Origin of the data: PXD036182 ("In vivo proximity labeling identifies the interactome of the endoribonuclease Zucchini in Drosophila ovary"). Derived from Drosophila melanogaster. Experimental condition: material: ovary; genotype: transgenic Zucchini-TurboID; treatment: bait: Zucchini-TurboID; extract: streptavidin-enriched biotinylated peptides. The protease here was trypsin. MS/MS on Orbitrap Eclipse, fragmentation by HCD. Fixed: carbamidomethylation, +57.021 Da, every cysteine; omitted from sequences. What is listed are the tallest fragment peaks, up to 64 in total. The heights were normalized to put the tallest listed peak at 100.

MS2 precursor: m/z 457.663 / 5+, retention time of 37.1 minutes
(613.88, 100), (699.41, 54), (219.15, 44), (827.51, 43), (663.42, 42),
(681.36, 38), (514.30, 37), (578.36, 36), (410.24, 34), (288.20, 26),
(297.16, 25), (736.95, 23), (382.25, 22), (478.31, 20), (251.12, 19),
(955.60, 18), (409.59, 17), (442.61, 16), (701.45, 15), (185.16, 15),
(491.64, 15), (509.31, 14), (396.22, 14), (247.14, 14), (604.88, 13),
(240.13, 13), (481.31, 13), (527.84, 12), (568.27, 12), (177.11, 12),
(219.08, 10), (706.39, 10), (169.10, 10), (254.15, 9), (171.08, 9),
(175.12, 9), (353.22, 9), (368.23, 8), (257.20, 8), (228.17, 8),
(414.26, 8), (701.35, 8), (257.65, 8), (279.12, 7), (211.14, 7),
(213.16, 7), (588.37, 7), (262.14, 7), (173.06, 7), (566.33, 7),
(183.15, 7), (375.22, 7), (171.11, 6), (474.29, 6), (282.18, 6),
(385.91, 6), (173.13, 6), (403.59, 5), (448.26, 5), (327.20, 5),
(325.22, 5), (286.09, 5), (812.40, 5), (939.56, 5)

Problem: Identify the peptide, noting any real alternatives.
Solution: LPAAGVGDMFVATVKKGKPELR (0.98)

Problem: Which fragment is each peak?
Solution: 613.88 [y11 2+] | 699.41 [y6] | 219.15 [int FV-CO] | 827.51 [y7] | 663.42 [y12 2+] | 681.36 [b8] | 514.30 [y4] | 578.36 [y10 2+] | 410.24 [b5] | 288.20 [y2] | 297.16 [int PAAG] | 736.95 [y13 2+] | 382.25 [a5] | 478.31 [y8 2+] | 251.12 [int MF-CO] | 955.60 [y8] | 409.59 [y11 3+] | 442.61 [y12 3+] | 491.64 [y13 3+] | 509.31 [b6] | 396.22 [int PAAGV] | 247.14 [int FV] | 604.88 [y11-H2O 2+] | 240.13 [int PAA] | 481.31 [a6] | 527.84 [y9 2+] | 169.10 [int PA] | 175.12 [y1] | 353.22 [b4] | 257.20 [int KK] | 228.17 [int VK] | 414.26 [y7 2+] | 257.65 [y4 2+] | 279.12 [int MF] | 211.14 [b2] | 173.06 [int GD] | 566.33 [b7] | 183.15 [a2] | 171.11 [int VA] | 282.18 [b3] | 385.91 [y10 3+] | 325.22 [a4] | 812.40 [b9]

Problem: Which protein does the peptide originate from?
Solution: Large ribosomal subunit protein uL14 (RpL23, P48159), residues 52 to 73.